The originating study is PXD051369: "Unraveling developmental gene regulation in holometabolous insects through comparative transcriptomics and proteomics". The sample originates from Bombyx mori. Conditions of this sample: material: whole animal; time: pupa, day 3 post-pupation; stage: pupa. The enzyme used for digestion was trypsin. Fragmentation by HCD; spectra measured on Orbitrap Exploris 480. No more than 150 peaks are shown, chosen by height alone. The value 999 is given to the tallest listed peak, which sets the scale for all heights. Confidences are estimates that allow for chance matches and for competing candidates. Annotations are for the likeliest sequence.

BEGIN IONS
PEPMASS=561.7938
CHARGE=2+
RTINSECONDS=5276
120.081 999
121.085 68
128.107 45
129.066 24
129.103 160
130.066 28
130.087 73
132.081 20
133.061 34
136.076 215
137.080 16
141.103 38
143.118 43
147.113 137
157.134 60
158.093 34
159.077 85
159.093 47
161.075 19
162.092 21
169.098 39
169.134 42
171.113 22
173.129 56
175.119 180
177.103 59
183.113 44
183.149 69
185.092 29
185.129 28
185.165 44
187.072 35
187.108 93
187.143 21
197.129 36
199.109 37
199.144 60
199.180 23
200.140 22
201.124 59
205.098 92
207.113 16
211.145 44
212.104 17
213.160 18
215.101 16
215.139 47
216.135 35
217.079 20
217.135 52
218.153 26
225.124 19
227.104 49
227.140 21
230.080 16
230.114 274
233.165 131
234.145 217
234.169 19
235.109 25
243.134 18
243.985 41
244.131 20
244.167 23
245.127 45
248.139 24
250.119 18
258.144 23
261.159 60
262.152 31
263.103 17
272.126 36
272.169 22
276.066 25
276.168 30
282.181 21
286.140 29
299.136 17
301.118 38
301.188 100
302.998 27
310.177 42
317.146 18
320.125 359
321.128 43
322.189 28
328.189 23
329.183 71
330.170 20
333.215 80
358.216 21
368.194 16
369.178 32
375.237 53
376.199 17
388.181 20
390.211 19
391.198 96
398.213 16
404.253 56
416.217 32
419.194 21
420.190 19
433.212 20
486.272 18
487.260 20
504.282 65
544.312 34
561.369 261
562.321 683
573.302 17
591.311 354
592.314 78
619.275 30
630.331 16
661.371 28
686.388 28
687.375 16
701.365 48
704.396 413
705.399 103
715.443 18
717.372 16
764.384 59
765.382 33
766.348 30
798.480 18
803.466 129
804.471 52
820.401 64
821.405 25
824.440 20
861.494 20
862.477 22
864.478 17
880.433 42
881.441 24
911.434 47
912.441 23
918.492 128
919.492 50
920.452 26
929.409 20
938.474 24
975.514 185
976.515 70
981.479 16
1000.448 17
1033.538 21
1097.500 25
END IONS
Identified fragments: y1 +R 175.119, y2 +S 262.152, y3 +L 375.237, y4 +E 504.282, y5 +S 591.311, y6 +L 704.396, y7 +V 803.466, y8 +D 918.492, y9 +G 975.514, b2 +FG 205.098, b3 +D 320.125, b4 +V 419.194, y1-NH3 158.093, y2-NH3 245.127, y4-H2O 486.272, y5-H2O 573.302, y6-H2O 686.388, y6-NH3 687.375, a2 177.103, a4 391.198, internal LS-CO 173.129, internal LS-H2O 183.113, internal VL-CO 185.165, internal DV-CO 187.108, internal LS 201.124, internal VL 213.160, internal DV 215.101, internal EL-CO 215.139, internal EL-H2O 225.124, internal EL 243.134, internal GDV 272.126, internal DVL 328.189, immonium F 120.081, immonium F isotope 121.085, b3 isotope 321.128, y5 isotope 592.314, y6 isotope 705.399, y7 isotope 804.471, y8 isotope 919.492, y9 isotope 976.515
ID: FGDVLSELSR - almost certain, 99%
Modifications: none | Calculated mass: 1121.5717 Da | Explained intensity: 45% | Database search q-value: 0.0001